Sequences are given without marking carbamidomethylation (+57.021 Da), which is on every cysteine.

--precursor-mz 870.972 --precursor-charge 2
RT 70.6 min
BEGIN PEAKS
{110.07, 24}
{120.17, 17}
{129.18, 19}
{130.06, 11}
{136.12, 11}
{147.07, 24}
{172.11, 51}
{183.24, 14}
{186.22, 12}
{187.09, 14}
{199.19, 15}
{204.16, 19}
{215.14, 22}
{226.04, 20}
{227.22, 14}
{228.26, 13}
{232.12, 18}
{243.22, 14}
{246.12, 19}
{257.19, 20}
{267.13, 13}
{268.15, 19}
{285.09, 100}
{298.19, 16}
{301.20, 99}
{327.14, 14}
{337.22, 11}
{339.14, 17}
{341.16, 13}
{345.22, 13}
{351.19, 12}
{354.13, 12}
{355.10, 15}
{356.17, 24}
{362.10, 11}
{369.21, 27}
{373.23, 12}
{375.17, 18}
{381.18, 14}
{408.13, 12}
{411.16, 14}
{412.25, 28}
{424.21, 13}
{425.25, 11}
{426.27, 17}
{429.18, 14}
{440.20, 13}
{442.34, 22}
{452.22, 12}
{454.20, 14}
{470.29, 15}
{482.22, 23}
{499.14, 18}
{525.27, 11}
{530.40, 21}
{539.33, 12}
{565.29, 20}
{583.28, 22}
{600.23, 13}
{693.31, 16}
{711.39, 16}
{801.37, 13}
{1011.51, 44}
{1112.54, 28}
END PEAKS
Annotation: 129.18 (y(1)-H2O), 147.07 (y(1)), 172.11 (b(2)), 187.09 (y(2)-NH3), 204.16 (y(2)), 257.19 (a(3)), 267.13 (b(3)-H2O), 268.15 (b(3)-NH3), 285.09 (b(3)), 301.20 (y(3)), 339.14 (b(4)-NH3), 356.17 (b(4)), 412.25 (y(4)-NH3), 429.18 (y(4)), 499.14 (b(5)-NH3), 530.40 (y(5)), 693.31 (y(13)++), 801.37 (y(8)), 1011.51 (y(10)), 1112.54 (y(11))
Top candidate: NGLACITPISALTQPGK, almost certain, 99%
Molecular formula: C75H129N21O24S | Matched intensity: 47% | Cleavages seen: 11 of 16 | Stretches of unproven order: N1-G2, C5-I6, P8-I9, S10-L12

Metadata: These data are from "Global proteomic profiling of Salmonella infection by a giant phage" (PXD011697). The sample under study is from Salmonella phage SPN3US. Conditions of this sample: material: cells; medium: M9CA medium with glucose. Proteins were digested with trypsin. MS used: Orbitrap Fusion Lumos. Low-resolution MS/MS; allow 0.5 m/z on fragment masses.